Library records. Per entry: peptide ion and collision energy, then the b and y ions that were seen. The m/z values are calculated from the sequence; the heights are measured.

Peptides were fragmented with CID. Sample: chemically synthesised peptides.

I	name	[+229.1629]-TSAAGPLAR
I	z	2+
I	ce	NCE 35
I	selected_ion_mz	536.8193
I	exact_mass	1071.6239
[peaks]
617.346 [100] b(5)
742.421 [75] y(8)
827.482 [65] b(7)
898.520 [64] b(8)
489.287 [44] b(3)
560.324 [42] b(4)
175.119 [34] y(1)
513.314 [34] y(5)
584.352 [31] y(6)
655.389 [27] y(7)
331.218 [24] b(1)
418.250 [22] b(2)
456.293 [14] y(4)
246.156 [5] y(2)
714.398 [5] b(6)
359.240 [3] y(3)
371.714 [2] y(8)++
228.650 [1] y(4)++
257.161 [1] y(5)++

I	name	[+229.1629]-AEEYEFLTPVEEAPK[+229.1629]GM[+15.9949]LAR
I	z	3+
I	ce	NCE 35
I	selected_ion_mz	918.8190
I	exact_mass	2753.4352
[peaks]
851.398 [100] b(5)
998.467 [100] b(6)
1212.599 [100] b(8)
1111.551 [80] b(7)
771.929 [60] y(12)++
544.826 [40] y(8)++
559.292 [40] b(3)
1017.608 [40] y(7)
722.356 [20] b(4)
822.453 [20] y(13)++
952.529 [20] y(15)++
1096.580 [20] b(15)++
1098.582 [20] y(17)++
1542.851 [20] y(12)

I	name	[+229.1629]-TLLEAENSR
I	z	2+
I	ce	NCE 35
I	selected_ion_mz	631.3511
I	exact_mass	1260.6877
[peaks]
686.429 [100] b(4)
576.274 [93] y(5)
886.508 [78] b(6)
931.484 [45] y(8)
376.194 [43] y(3)
557.386 [42] b(3)
818.400 [42] y(7)
757.466 [36] b(5)
444.302 [35] b(2)
705.316 [32] y(6)
331.218 [25] b(1)
1000.551 [22] b(7)
1087.583 [17] b(8)
505.237 [6] y(4)
262.151 [4] y(2)
409.704 [2] y(7)++

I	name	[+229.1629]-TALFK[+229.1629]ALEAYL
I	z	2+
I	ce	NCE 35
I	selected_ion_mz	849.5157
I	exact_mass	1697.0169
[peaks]
702.437 [100] b(9)++
783.968 [88] b(10)++
666.918 [64] b(8)++
602.397 [17] b(7)++
545.855 [16] b(6)++
510.336 [9] b(5)++
515.339 [6] b(3)
662.407 [6] b(4)
1036.624 [5] y(7)
1183.692 [5] y(8)
402.255 [4] b(2)
679.366 [3] y(6)
684.410 [3] y(10)++
1019.665 [3] b(5)
1203.786 [3] b(7)
1296.776 [3] y(9)
1367.814 [3] y(10)
331.218 [2] b(1)
1090.703 [2] b(6)
295.165 [1] y(2)
648.892 [1] y(9)++
1332.829 [1] b(8)
1403.866 [1] b(9)

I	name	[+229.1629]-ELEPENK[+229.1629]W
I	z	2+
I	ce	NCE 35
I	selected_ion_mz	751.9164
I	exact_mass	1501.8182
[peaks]
902.493 [100] y(5)
601.339 [98] b(3)
649.871 [58] b(7)++
359.213 [29] b(1)
472.297 [28] b(2)
676.398 [23] y(3)
1144.620 [21] y(7)
1031.536 [17] y(6)
827.435 [15] b(5)
698.392 [10] b(4)
562.355 [9] y(2)
941.478 [5] b(6)
805.441 [4] y(4)
572.814 [3] y(7)++
451.750 [2] y(5)++
516.272 [1] y(6)++

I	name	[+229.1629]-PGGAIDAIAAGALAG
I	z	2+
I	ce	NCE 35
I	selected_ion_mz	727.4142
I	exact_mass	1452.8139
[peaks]
530.293 [100] y(7)
924.535 [67] b(8)
625.387 [33] b(5)
995.572 [33] b(9)

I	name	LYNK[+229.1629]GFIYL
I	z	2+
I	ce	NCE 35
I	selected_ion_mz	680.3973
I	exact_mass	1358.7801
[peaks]
614.850 [100] b(8)++
1065.629 [92] b(7)
533.318 [50] b(7)++
295.165 [46] y(2)
952.545 [31] b(6)
748.456 [14] b(4)
476.776 [12] b(6)++
277.155 [9] b(2)
542.324 [9] y(7)++
623.855 [9] y(8)++
408.249 [8] y(3)
612.339 [4] y(5)
805.477 [4] b(5)
969.597 [4] y(6)
1083.640 [4] y(7)
391.198 [2] b(3)
555.318 [2] y(4)
485.302 [1] y(6)++

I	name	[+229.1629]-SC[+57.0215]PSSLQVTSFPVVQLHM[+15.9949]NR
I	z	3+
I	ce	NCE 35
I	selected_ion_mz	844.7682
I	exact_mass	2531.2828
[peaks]
1109.588 [100] y(9)
814.399 [52] y(6)
748.350 [46] b(5)
989.492 [44] b(7)
555.298 [32] y(9)++
1189.608 [32] b(9)
861.434 [26] b(6)
1088.561 [26] b(8)
477.233 [22] b(2)
772.406 [22] y(13)++
686.340 [18] y(5)
573.256 [16] y(4)
913.467 [16] y(7)
1423.709 [16] b(11)
661.318 [14] b(4)
574.286 [12] b(3)
1256.657 [12] y(10)
628.832 [10] y(10)++
672.348 [10] y(11)++
1012.536 [10] y(8)
1444.737 [10] y(12)
836.435 [8] y(14)++
1276.641 [8] b(10)
1343.689 [8] y(11)
436.197 [6] y(3)
457.237 [6] y(7)++
722.872 [6] y(12)++
1028.536 [6] y(18)++
1049.054 [6] b(17)++
1122.571 [6] b(18)++
1179.593 [6] b(19)++
287.132 [4] y(4)++
343.674 [4] y(5)++
936.493 [4] y(16)++
1108.551 [4] y(19)++
289.162 [2] y(2)
317.202 [2] b(1)
407.703 [2] y(6)++
506.771 [2] y(8)++
980.009 [2] y(17)++

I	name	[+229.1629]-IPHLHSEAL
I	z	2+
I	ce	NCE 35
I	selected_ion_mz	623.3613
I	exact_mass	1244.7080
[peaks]
557.814 [100] b(8)++
522.295 [72] b(7)++
414.258 [36] b(5)++
690.450 [33] b(4)
903.468 [20] y(8)
343.254 [19] b(1)
556.273 [19] y(5)
577.366 [19] b(3)
457.774 [13] b(6)++
827.509 [12] b(5)
669.357 [7] y(6)
440.307 [2] b(2)
345.729 [1] b(4)++
419.214 [1] y(4)
806.416 [1] y(7)
914.541 [1] b(6)

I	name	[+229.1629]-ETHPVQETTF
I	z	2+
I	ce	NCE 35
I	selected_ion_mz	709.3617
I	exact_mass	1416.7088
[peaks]
525.775 [100] b(7)++
597.319 [89] b(3)
793.441 [71] b(5)
626.822 [56] b(9)++
461.253 [51] b(6)++
576.298 [46] b(8)++
821.404 [46] y(7)
921.499 [21] b(6)
625.283 [19] y(5)
359.213 [11] b(1)
460.260 [11] b(2)
694.372 [11] b(4)
397.224 [10] b(5)++
1050.542 [8] b(7)
1059.510 [6] y(9)
267.134 [4] y(2)
479.735 [3] y(8)++
497.224 [3] y(4)
958.463 [3] y(8)
1151.589 [3] b(8)
368.182 [1] y(3)
530.259 [1] y(9)++

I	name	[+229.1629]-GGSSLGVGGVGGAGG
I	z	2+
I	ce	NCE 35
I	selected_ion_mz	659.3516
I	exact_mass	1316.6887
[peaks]
787.451 [100] b(7)
531.252 [77] y(8)
1000.562 [59] b(10)
631.361 [44] b(5)
687.342 [31] y(10)
318.141 [21] y(5)
688.383 [21] b(6)
844.473 [21] b(8)
901.494 [15] b(9)
1057.584 [15] b(11)
630.321 [13] y(9)
474.231 [10] y(7)
518.277 [8] b(4)
800.426 [8] y(11)
417.209 [5] y(6)
431.245 [5] b(3)
887.458 [5] y(12)
1114.605 [5] b(12)
261.119 [3] y(4)

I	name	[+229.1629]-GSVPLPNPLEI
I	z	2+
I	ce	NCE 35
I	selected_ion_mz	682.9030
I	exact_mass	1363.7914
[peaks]
473.292 [100] b(3)
894.525 [58] b(7)
892.514 [50] y(8)
471.281 [38] y(4)
570.345 [26] b(4)
1104.661 [14] b(9)
374.224 [8] b(2)
261.145 [4] y(2)

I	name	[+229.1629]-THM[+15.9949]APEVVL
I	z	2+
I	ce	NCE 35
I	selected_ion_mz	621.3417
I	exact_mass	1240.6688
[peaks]
506.260 [100] b(7)++
556.334 [89] y(5)
456.726 [22] b(6)++
686.349 [16] b(4)
468.277 [3] b(2)
1011.513 [3] b(7)
343.678 [2] b(4)++
912.445 [2] b(6)